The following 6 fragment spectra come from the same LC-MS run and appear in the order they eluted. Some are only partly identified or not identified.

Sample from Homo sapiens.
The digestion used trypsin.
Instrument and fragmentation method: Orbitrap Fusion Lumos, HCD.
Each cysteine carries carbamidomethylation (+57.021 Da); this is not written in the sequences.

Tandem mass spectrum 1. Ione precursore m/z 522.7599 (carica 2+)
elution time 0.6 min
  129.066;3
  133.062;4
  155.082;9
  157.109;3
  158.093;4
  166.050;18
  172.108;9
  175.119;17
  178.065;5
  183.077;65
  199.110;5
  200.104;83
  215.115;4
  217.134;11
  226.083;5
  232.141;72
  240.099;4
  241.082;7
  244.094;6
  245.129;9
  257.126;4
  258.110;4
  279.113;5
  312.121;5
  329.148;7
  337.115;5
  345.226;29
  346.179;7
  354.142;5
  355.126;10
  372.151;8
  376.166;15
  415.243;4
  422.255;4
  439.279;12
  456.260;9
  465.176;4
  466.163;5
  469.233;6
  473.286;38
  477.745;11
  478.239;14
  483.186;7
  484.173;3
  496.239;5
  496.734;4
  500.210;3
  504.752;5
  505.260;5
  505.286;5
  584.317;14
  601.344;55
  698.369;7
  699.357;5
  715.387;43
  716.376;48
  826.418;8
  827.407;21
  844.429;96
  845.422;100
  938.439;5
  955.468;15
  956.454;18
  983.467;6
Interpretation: AQEN[+0.9840]QQIGR, 95%
PTMs: deamidation on N4
Organism: Homo sapiens
Observed mass: 1043.505 Da
Order not fixed by the main ion series: A1-Q2
Marked peaks:
ion	m/z
y1-H2O	157.109
y1-NH3	158.093
a2	172.108
y1	175.119
b2-NH3	183.077
b2	200.104
y2-NH3	215.115
y2	232.141
internal QE-H2O	240.099
internal N[+0.9840]Q	244.094
internal QQ	257.126
internal QE	258.110
b3-NH3	312.121
b3	329.148
y3	345.226
internal N[+0.9840]QQ	372.151
y4-NH3	456.260
y4	473.286
y8-H2O++	478.239
y5-NH3	584.317
y5	601.344
y6	716.376
y7-H2O	827.407
y7	845.422
y8-H2O	955.468
y8-NH3	956.454

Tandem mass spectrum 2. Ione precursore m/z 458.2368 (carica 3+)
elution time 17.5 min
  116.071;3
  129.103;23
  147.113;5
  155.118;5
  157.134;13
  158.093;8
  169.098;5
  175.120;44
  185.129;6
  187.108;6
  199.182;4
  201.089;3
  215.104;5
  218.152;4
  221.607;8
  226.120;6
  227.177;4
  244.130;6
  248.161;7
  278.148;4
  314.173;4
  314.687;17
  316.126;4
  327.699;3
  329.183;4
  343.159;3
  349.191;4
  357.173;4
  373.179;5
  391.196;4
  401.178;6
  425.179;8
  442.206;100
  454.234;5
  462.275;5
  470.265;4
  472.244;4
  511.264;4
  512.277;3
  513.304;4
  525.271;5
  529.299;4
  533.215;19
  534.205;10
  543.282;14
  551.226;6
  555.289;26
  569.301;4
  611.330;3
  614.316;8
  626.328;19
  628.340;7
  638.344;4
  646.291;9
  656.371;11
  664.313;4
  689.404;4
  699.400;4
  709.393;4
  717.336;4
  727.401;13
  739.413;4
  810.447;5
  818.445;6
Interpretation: no confident match
Observed mass: 1371.689 Da

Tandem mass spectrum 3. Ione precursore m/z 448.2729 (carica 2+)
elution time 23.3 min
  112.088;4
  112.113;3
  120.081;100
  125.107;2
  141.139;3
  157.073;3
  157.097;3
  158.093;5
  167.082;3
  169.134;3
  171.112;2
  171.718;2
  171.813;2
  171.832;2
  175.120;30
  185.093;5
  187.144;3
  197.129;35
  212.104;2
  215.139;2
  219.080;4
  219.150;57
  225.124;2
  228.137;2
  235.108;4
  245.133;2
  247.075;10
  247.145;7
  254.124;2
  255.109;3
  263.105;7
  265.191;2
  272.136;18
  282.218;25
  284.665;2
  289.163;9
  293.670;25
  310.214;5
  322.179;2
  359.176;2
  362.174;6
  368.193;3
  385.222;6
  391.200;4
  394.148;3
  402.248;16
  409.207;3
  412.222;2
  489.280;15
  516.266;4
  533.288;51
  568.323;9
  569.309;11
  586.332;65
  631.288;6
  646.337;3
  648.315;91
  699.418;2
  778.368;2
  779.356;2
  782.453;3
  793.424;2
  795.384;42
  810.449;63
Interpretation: IT[-18.0106]LPSINR, 90%
PTMs: dehydration on T2
Organism: Homo sapiens
Observed mass: 894.531 Da
Order not fixed by the main ion series: none
Marked peaks:
ion	m/z
immonium R-NH3	112.088
y1-NH3	158.093
a2	169.134
y1	175.120
b2	197.129
y2-NH3	272.136
a3	282.218
y5-H2O++	284.665
y2	289.163
y5++	293.670
b3	310.214
y3-NH3	385.222
y3	402.248
internal PSIN	412.222
y4	489.280
y5-H2O	568.323
y5-NH3	569.309
y5	586.332
y6	699.418
y7	782.453

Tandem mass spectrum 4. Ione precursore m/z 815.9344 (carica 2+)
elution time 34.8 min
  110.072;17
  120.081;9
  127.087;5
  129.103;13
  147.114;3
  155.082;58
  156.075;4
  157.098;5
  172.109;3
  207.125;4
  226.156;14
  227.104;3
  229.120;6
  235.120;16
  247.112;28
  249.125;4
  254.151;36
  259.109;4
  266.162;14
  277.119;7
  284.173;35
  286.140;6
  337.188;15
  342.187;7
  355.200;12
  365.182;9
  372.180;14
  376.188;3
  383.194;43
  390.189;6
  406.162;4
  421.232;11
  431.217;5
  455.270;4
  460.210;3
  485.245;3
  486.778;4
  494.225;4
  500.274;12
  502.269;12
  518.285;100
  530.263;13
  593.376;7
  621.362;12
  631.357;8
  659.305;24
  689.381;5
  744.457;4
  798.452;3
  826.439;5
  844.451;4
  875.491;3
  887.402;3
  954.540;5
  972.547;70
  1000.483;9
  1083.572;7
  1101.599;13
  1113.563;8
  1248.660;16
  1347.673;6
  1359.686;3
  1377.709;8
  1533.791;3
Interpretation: PGVEFEPMLIPHHK, 90%
PTMs: none
Organism: Homo sapiens
Observed mass: 1629.854 Da
Order not fixed by the main ion series: none
Marked peaks:
ion	m/z
immonium H	110.072
immonium F	120.081
a2	127.087
y1-H2O	129.103
y1	147.114
b2	155.082
internal GV	157.098
internal PH-CO	207.125
a3	226.156
internal EP	227.104
internal VE	229.120
internal PH	235.120
internal EF-CO	249.125
b3	254.151
internal EF-H2O	259.109
y2-H2O	266.162
internal EF	277.119
y2	284.173
internal GVE	286.140
internal PML	342.187
a4	355.200
b4-H2O	365.182
internal PHH	372.180
internal VEF	376.188
b4	383.194
internal EFE	406.162
y3	421.232
internal PMLI	455.270
y8++	486.778
y4-H2O	500.274
a5	502.269
y4	518.285
b5	530.263
b6	659.305
internal PMLIPH	689.381
y6	744.457
y7	875.491
b8	887.402
y8	972.547
b9	1000.483
y9-H2O	1083.572
y9	1101.599
b10	1113.563
y10	1248.660
b12	1347.673
y11-H2O	1359.686
y11	1377.709
y13	1533.791

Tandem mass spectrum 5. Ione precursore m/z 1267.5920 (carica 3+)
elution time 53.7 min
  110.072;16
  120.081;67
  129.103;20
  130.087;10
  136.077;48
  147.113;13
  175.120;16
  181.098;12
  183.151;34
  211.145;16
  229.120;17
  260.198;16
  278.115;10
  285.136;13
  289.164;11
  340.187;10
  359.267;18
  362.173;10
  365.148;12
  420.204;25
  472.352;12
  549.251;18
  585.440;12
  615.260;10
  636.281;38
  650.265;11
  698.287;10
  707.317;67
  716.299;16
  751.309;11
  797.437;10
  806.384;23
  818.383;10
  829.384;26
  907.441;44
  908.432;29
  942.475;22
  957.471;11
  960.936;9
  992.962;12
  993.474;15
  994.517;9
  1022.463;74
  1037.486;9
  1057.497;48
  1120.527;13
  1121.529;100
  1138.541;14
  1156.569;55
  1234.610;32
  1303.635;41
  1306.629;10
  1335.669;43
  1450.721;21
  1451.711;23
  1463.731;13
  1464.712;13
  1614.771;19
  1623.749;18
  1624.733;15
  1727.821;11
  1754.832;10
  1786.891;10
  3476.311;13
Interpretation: HFTNDTILDVFFYNSPTYCQTIVDTVASEMNR at M+2, 95%
PTMs: only the fixed ones
Organism: Homo sapiens
Observed mass: 3799.754 Da (M+2 peak)
Order not fixed by the main ion series: H1-F2, T3-D5, Y13-N14, P16-Y18
Marked peaks:
ion	m/z
immonium H	110.072
immonium F	120.081
immonium Y	136.077
y1	175.120
internal LD	229.120
internal YN	278.115
b2	285.136
y2	289.164
internal DVF	362.173
internal YNS	365.148
y3	420.204
y4	549.251
b5	615.260
y5	636.281
internal PTYCQ	650.265
b6-H2O	698.287
y6	707.317
b6	716.299
internal PTYCQT	751.309
y7	806.384
b7	829.384
y8	907.441
b8	942.475
y17++	992.962
y9	1022.463
b9	1057.497
y10	1121.529
b10-H2O	1138.541
b10	1156.569
y11	1234.610
b11	1303.635
y12	1335.669
b12	1450.721
y13	1463.731
y14	1623.749
b14	1727.821

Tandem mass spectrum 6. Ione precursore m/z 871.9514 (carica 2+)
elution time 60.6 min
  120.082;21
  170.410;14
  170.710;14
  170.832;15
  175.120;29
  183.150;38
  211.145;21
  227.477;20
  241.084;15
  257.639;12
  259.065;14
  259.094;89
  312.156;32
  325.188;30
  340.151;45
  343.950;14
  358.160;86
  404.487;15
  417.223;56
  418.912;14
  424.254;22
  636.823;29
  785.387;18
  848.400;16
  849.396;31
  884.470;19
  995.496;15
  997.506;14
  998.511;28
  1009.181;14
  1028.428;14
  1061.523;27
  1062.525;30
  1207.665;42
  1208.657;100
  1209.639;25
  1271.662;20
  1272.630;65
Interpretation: EEVLPINVGM[+15.9949]LN[+0.9840]GGQR, 45% or EEVLPINVGM[+15.9949]LNGGQR at M+1, 45% or something else, 10%
Organism: Homo sapiens
Observed mass: 1741.888 Da
Marked peaks (top candidate):
ion	m/z
y1	175.120
b2-H2O	241.084
b2	259.094
internal PIN	325.188
b3-H2O	340.151
b3	358.160
y4	417.223
internal PINV	424.254
y12++	636.823
y8	849.396
y10-CH4SO	998.511
y12	1272.630